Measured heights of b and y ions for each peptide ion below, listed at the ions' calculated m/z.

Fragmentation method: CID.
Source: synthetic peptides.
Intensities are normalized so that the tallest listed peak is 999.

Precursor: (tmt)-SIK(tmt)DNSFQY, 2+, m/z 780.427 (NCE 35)
310.1397	20	y2
317.2022	50	b1
430.2863	40	b2
451.7892	999	b4++
457.2082	10	y3
508.8107	90	b5++
552.3267	180	b6++
625.8609	250	b7++
658.2831	30	y5
689.8902	769	b8++
787.5442	30	b3
902.5712	210	b4
1016.6141	30	b5
1103.6461	40	b6
1130.5680	60	y7
1243.6520	30	y8
1250.7145	80	b7

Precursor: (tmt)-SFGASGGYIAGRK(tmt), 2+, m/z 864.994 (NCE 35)
317.2022	344	b1
376.2757	786	y1
464.2707	982	b2
468.7950	33	y6++
497.3058	33	y7++
521.2921	540	b3
525.8165	131	y8++
532.3768	65	y2
569.3325	131	y9++
589.3983	442	y3
592.3292	720	b4
604.8511	147	y10++
633.3618	131	y11++
660.4354	524	y4
677.3593	753	b12++
679.3613	393	b5
706.8960	557	y12++
736.3827	262	b6
773.5195	311	y5
793.4042	344	b7
936.5828	115	y6
956.4675	688	b8
993.6043	262	y7
1050.6257	655	y8
1069.5516	524	b9
1137.6577	999	y9
1140.5887	442	b10
1197.6101	147	b11
1208.6949	246	y10
1265.7163	655	y11
1353.7113	622	b12
1412.7848	557	y12

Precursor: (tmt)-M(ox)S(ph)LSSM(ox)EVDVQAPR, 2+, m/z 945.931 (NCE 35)
377.2056	20	b1
471.2674	20	y4
544.2040	20	b2
570.3358	60	y5
657.2880	10	b3
674.3323	10	y12++
685.3628	30	y6
744.3201	20	b4
757.8315	120	y13++
784.4312	30	y7
831.3521	30	b5
913.4738	999	y8
1107.4301	20	b7
1147.5413	20	y10
1206.4985	10	b8
1234.5732	30	y11
1321.5254	30	b9
1347.6573	20	y12
1716.7423	20	b13

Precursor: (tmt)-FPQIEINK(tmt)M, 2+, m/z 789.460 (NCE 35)
377.2386	380	b1
474.2914	10	b2
507.3162	50	y2
552.8179	10	y7++
601.3442	110	y8++
602.3500	80	b3
621.3591	140	y3
714.9344	200	b8++
715.4340	170	b4
734.4432	170	y4
844.4766	120	b5
863.4858	160	y5
957.5607	60	b6
976.5699	120	y6
1071.6036	40	b7
1104.6284	20	y7
1201.6812	999	y8

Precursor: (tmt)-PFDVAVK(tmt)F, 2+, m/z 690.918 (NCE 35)
474.2914	140	b2
523.3442	200	y2
527.8104	20	y7++
589.3184	999	b3
608.3787	609	b7++
622.4125	120	y3
693.4497	20	y4
759.4238	120	b5
792.5181	689	y5
858.4922	120	b6
907.5450	130	y6
1054.6134	50	y7